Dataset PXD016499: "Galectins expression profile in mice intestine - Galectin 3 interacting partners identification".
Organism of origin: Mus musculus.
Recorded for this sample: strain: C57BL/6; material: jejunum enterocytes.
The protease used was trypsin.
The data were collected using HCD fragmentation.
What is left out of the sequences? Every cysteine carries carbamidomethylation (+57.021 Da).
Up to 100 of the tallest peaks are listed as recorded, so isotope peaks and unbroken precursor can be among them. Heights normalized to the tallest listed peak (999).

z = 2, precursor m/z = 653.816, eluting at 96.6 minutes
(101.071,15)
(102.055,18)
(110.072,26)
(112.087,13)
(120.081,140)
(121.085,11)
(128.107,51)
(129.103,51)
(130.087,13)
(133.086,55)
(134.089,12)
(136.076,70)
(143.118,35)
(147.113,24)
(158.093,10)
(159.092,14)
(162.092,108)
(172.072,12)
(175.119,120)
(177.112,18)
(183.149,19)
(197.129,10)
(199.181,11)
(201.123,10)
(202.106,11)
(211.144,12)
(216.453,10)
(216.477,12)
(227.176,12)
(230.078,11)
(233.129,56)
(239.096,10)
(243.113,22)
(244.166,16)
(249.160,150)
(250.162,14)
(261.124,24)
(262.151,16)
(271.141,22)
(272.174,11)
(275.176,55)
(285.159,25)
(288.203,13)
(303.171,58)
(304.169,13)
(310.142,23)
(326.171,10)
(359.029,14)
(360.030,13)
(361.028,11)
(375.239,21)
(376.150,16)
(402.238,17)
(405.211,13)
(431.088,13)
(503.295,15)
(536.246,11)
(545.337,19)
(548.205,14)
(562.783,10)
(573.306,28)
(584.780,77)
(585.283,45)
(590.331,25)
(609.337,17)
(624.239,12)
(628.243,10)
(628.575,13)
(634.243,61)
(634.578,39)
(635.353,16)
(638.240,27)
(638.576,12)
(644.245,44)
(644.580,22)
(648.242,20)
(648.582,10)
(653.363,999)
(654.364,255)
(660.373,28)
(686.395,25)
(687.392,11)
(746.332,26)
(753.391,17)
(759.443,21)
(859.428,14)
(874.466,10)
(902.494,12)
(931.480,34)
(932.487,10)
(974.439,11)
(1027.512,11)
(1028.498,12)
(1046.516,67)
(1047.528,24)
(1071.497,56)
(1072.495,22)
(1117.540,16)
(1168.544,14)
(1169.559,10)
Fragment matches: 175.119: y1 +R, 262.151: y2 +S, 375.239: y3 +L, 545.337: y5 +AV, 660.373: y6 +D, 759.443: y7 +V, 874.466: y8 +D, 931.480: y9 +G, 1046.516: y10 +D, 1117.540: y11 +A, 261.124: b2 +[+42.0106]-FA, 376.150: b3 +D, 548.205: b5 +GD, 158.093: y1-NH3, 1028.498: y10-H2O, 243.113: b2-H2O, 162.092: a1, 233.129: a2, 112.087: Imm-R-NH3, 120.081: Imm-F, 121.085: Imm-F iso1, 932.487: y9 iso1, 1047.528: y10 iso1
Candidates, best first:
1) [+42.0106]-FADGDVDAVLSR	75%
Observed mass: 1305.617 Da